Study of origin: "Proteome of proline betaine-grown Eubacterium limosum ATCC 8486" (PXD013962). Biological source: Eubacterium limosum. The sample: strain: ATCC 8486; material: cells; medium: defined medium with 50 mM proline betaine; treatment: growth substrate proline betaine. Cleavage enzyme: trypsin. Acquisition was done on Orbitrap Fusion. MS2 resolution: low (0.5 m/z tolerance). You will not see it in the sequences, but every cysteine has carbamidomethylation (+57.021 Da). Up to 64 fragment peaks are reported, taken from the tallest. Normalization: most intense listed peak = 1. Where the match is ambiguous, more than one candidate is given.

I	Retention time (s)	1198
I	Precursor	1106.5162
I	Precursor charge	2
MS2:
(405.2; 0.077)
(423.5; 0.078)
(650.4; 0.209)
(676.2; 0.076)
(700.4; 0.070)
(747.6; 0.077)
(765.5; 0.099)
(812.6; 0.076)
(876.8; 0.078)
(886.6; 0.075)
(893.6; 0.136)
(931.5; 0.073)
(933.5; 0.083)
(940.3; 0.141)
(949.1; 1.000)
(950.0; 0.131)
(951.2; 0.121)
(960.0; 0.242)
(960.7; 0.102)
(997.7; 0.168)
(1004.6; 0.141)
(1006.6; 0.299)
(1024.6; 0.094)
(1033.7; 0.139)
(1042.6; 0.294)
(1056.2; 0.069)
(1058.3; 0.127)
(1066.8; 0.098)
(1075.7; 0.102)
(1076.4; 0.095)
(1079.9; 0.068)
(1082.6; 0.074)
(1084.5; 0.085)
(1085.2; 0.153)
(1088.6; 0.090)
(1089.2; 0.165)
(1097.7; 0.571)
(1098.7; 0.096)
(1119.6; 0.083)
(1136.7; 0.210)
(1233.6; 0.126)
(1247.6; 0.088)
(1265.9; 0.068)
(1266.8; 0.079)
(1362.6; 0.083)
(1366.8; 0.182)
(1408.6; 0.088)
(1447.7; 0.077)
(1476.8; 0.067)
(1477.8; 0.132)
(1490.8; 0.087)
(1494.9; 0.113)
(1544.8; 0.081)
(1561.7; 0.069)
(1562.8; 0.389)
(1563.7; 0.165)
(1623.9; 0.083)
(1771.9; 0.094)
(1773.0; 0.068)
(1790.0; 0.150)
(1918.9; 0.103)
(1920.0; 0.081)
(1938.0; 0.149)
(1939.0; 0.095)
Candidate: TVDSGEEQTENEKDKVEFK
Posterior probability: 99%
Elemental formula: C92H146N24O39
Precursor mass error: -0.0 ppm
Share of listed intensity explained: 63%
Species: Eubacterium limosum
Residues the ladder does not order: S4-E6, N11-E12, K15-V16
Assigned peaks:
949.1 → y(16)^2
1097.7 → prec-H2O^2
1562.8 → b(14)
1006.6 → y(17)^2
1136.7 → y(9)
650.4 → y(5)
1366.8 → y(11)
997.7 → y(17)-H2O^2
1563.7 → b(14) isotope
1790.0 → b(16)
940.3 → y(16)-H2O^2
1004.6 → y(8)-H2O
1033.7 → b(18)^2
893.6 → y(7)
1477.8 → y(12)-NH3
1494.9 → y(12)
1918.9 → b(17)
765.5 → y(6)
1076.4 → b(10)
1771.9 → b(16)-H2O
1119.6 → y(9)-NH3
1623.9 → y(13)
1544.8 → b(14)-H2O
1920.0 → b(17) isotope
423.5 → y(3)
405.2 → y(3)-H2O
1447.7 → b(13)
747.6 → y(6)-H2O
812.6 → y(13)^2
886.6 → b(16)-H2O^2
700.4 → b(7)-H2O
1056.2 → y(18)^2
1265.9 → y(10)
1476.8 → y(12)-H2O